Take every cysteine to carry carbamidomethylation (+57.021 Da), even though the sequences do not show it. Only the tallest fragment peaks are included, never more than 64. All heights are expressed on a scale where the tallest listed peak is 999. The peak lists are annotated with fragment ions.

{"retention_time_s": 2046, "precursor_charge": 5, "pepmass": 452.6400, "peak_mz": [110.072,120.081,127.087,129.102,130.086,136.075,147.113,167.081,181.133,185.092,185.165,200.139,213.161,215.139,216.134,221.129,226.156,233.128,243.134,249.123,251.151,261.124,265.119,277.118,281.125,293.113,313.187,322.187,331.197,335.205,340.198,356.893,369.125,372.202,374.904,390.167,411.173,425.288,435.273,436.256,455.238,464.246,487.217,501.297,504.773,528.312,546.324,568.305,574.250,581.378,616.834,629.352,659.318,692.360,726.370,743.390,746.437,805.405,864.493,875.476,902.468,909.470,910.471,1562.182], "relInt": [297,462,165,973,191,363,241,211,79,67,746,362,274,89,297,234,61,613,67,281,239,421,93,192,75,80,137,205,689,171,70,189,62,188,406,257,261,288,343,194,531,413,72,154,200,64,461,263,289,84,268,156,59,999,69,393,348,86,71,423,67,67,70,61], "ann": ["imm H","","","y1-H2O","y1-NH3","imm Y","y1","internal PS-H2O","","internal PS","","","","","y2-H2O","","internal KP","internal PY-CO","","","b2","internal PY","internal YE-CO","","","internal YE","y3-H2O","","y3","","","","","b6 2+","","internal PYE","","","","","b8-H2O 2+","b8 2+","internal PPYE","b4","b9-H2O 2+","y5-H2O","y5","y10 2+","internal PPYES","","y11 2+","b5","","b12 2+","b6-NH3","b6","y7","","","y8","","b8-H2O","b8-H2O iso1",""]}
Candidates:
- HLLHQNPSVPPYESISKPSK selected as M+1 [fairly high, 90%]
Modifications: none
Formula: C102H160N28O30
Intensity explained: 65%

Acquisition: This sample is of Homo sapiens origin. The protease here was trypsin. MS/MS fragmentation: HCD.